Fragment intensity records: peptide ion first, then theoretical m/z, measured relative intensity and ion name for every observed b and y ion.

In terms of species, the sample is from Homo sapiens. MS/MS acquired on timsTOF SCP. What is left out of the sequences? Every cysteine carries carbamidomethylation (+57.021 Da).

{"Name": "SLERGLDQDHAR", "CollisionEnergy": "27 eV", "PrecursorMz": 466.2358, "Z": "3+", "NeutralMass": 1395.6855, "masses": [246.156, 328.690, 371.167, 383.215, 427.709, 498.242, 543.289, 598.792, 626.300, 656.373, 741.327, 771.400, 854.411, 899.458, 1014.485], "heights": [77.3, 58.2, 61.7, 80.9, 59.6, 53.9, 6.4, 100.0, 53.9, 34.7, 16.3, 31.2, 26.2, 15.6, 36.2], "assignment": ["y2", "b6^2", "y6^2", "y3", "y7^2", "y4", "b5", "y10^2", "y5", "b6", "y6", "b7", "y7", "b8", "b9"]}

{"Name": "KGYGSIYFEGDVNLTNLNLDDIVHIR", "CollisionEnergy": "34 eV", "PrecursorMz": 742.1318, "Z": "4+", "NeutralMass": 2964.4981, "masses": [288.203, 349.187, 406.208, 425.262, 490.780, 493.241, 523.253, 524.330, 547.801, 551.764, 606.325, 609.277, 637.414, 658.812, 661.365, 711.889, 752.441, 768.431, 769.388, 822.899, 825.452, 867.468, 874.986, 916.456, 932.500, 980.552, 1025.532, 1045.499, 1094.595, 1217.547, 1422.770], "heights": [64.7, 97.1, 60.8, 42.2, 78.4, 38.2, 79.4, 53.9, 80.4, 89.2, 47.1, 61.8, 28.4, 52.0, 100.0, 52.9, 49.0, 92.1, 53.9, 73.5, 8.8, 46.1, 79.4, 68.6, 25.5, 38.2, 55.9, 85.3, 19.6, 58.8, 44.1], "assignment": ["y2", "b3", "b4", "y3", "y8^2", "b5", "b9^2", "y4", "y9^2", "b10^2", "b6", "b11^2", "y5", "b12^2", "y11^2", "y12^2", "y6", "y13^2", "b7", "b15^2", "y14^2", "y7", "y15^2", "b8", "y16^2", "y8", "y18^2", "b9", "y9", "b11", "y12"]}

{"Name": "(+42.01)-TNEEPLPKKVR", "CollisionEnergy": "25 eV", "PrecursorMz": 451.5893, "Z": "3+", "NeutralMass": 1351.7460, "masses": [258.108, 274.187, 314.219, 370.761, 387.151, 402.282, 419.287, 483.808, 516.194, 530.377, 540.290, 548.330, 605.351, 613.246, 627.430, 740.514, 837.567, 966.609], "heights": [18.4, 20.9, 23.0, 14.0, 13.8, 43.6, 100.0, 29.9, 11.0, 37.7, 24.2, 30.6, 17.1, 18.9, 79.3, 7.1, 46.7, 14.5], "assignment": ["b2", "y2", "y5^2", "y6^2", "b3", "y3", "y7^2", "y8^2", "b4", "y4", "b9^2", "y9^2", "y10^2", "b5", "y5", "y6", "y7", "y8"]}

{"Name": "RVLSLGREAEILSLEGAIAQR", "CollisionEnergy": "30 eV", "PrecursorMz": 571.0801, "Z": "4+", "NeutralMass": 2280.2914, "masses": [303.178, 369.261, 374.215, 456.275, 487.299, 556.315, 558.336, 612.857, 615.357, 650.367, 669.399, 712.915, 744.400, 769.457, 828.457, 833.978, 857.484, 862.489, 898.007, 944.516], "heights": [23.9, 20.6, 36.2, 19.8, 57.6, 56.0, 30.9, 49.4, 100.0, 17.7, 49.8, 19.3, 21.4, 16.5, 16.5, 22.6, 21.8, 14.8, 50.6, 18.9], "assignment": ["y2", "b3", "y3", "b8^2", "y4", "b10^2", "y5", "b11^2", "y6", "y12^2", "b12^2", "b13^2", "y7", "b14^2", "y15^2", "b15^2", "y8", "b16^2", "b17^2", "y9"]}

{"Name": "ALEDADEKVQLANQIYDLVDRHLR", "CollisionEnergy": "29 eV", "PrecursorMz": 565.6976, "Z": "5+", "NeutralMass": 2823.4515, "masses": [291.185, 425.262, 454.775, 500.235, 581.363, 593.820, 650.362, 714.391, 744.305, 771.413, 908.542, 971.468, 1041.084, 1099.527], "heights": [72.8, 53.4, 96.1, 40.8, 40.8, 52.4, 100.0, 75.7, 39.8, 83.5, 40.8, 42.7, 35.0, 17.5], "assignment": ["y4^2", "y3", "y7^2", "b5", "y4", "y9^2", "y10^2", "y11^2", "b7", "y12^2", "y7", "b9", "y17^2", "b10"]}

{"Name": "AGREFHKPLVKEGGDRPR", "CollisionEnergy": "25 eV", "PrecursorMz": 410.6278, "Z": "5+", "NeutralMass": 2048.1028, "masses": [272.172, 285.167, 329.175, 393.696, 414.210, 428.273, 457.744, 462.246, 561.278, 612.346, 657.343, 698.337, 811.426, 914.480], "heights": [80.5, 52.9, 100.0, 52.9, 70.1, 39.1, 65.5, 96.5, 36.8, 29.9, 23.0, 23.0, 28.7, 77.0], "assignment": ["y2", "b3", "y6^2", "y7^2", "b4", "y3", "y8^2", "b8^2", "b5", "y11^2", "y6", "b6", "b15^2", "y8"]}

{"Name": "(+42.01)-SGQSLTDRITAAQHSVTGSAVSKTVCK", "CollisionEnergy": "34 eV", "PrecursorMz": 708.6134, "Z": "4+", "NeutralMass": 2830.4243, "masses": [307.143, 315.130, 402.162, 406.212, 444.215, 500.757, 507.260, 515.246, 518.776, 569.300, 586.799, 618.834, 635.354, 662.350, 722.387, 730.880, 754.876, 821.455, 830.428, 865.946, 887.422, 926.961, 970.477, 1036.546, 1215.642], "heights": [17.7, 25.0, 24.1, 22.4, 35.4, 31.9, 51.7, 19.0, 10.3, 28.4, 27.6, 24.1, 16.8, 22.8, 31.0, 100.0, 34.9, 40.5, 19.0, 29.3, 27.1, 16.8, 40.5, 3.9, 20.7], "assignment": ["y2", "b3", "b4", "y3", "b8^2", "b9^2", "y4", "b5", "y10^2", "y11^2", "b11^2", "y12^2", "y5", "y13^2", "y6", "y14^2", "b14^2", "y7", "y16^2", "y17^2", "b8", "b18^2", "b19^2", "y10", "y23^2"]}

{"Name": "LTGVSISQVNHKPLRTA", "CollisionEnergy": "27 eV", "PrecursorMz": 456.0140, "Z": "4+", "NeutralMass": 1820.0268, "masses": [215.139, 272.160, 347.204, 371.229, 411.751, 460.288, 557.341, 571.345, 625.852, 685.436, 725.910, 866.497, 936.537], "heights": [52.8, 37.6, 55.2, 84.8, 41.6, 46.4, 100.0, 18.4, 36.0, 56.8, 28.0, 40.0, 55.2], "assignment": ["b2", "b3", "y3", "b4", "y7^2", "y4", "y5", "b6", "y11^2", "y6", "y13^2", "b16^2", "y8"]}

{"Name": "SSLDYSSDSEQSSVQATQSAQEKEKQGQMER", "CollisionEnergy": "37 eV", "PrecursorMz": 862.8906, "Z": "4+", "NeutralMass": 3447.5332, "masses": [288.155, 403.182, 435.202, 566.246, 567.290, 620.282, 631.812, 740.310, 748.341, 774.875, 838.905, 855.337, 889.429, 924.947, 988.976, 1005.478, 1071.411, 1082.027, 1262.616], "heights": [51.1, 100.0, 38.0, 52.5, 36.5, 36.5, 35.8, 14.6, 43.1, 45.3, 43.1, 6.6, 39.4, 19.0, 48.2, 29.2, 6.6, 38.0, 13.9], "assignment": ["b3", "b4", "y3", "b5", "y9^2", "y5", "y10^2", "b7", "y6", "y13^2", "y14^2", "b8", "y15^2", "y16^2", "y17^2", "y8", "b10", "y19^2", "y10"]}

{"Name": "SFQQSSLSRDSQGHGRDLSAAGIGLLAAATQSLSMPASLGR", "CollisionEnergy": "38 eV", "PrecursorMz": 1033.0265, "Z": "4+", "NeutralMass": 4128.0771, "masses": [232.140, 363.166, 432.257, 503.294, 578.257, 600.346, 624.324, 730.880, 731.387, 818.419, 931.503, 937.430, 993.972, 1018.535, 1146.594, 1247.641, 1389.738], "heights": [36.8, 40.4, 36.0, 34.6, 6.6, 100.0, 23.5, 22.8, 58.8, 98.5, 49.3, 18.4, 30.2, 28.7, 23.5, 6.6, 39.0], "assignment": ["y2", "b3", "y4", "y5", "b5", "y6", "y12^2", "y15^2", "y7", "y8", "y9", "b17^2", "b18^2", "y10", "y11", "y12", "y29^2"]}

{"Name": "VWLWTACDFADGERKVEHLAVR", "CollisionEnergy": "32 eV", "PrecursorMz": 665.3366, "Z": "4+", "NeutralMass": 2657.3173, "masses": [274.187, 286.155, 345.224, 399.239, 458.309, 554.341, 585.318, 595.367, 647.373, 686.366, 704.886, 724.410, 740.405, 757.403, 813.939, 823.478, 871.453, 951.468, 951.573, 986.987, 1037.510], "heights": [46.6, 100.0, 35.9, 47.3, 22.1, 42.7, 41.2, 51.9, 65.6, 69.5, 50.4, 17.6, 31.3, 38.2, 73.3, 55.0, 17.6, 43.5, 38.2, 7.6, 80.2], "assignment": ["y2", "b2", "y3", "b3", "y4", "y9^2", "b4", "y5", "y11^2", "b5", "y12^2", "y6", "y13^2", "b6", "y14^2", "y7", "y15^2", "y16^2", "y8", "y17^2", "y18^2"]}

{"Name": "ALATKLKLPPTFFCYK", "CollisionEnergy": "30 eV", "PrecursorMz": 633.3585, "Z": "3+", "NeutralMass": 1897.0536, "masses": [256.166, 310.176, 357.213, 363.747, 382.675, 420.289, 468.816, 470.207, 481.726, 530.252, 598.392, 617.275, 707.384, 726.487, 764.344, 771.431, 821.955, 839.571, 857.473, 865.391, 962.444, 1059.497], "heights": [52.9, 55.8, 56.7, 73.1, 100.0, 31.7, 36.5, 57.7, 44.2, 53.9, 87.5, 47.1, 48.1, 10.6, 53.9, 43.3, 80.8, 51.9, 69.2, 43.3, 25.0, 38.5], "assignment": ["b3", "y2", "b4", "b7^2", "y5^2", "b8^2", "b9^2", "y3", "y7^2", "y8^2", "b6", "y4", "y11^2", "b7", "y5", "y12^2", "y13^2", "b8", "y14^2", "y6", "y7", "y8"]}

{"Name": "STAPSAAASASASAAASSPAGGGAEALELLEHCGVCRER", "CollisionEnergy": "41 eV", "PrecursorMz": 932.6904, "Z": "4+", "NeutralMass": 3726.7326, "masses": [260.124, 515.246, 537.240, 586.283, 657.320, 714.845, 776.383, 815.389, 902.421, 1056.999, 1092.518, 1141.044], "heights": [59.1, 29.5, 100.0, 62.5, 72.7, 47.7, 42.0, 54.5, 26.1, 53.4, 12.5, 77.3], "assignment": ["b3", "b6", "y8^2", "b7", "b8", "y11^2", "y6", "b10", "b11", "y19^2", "y20^2", "y21^2"]}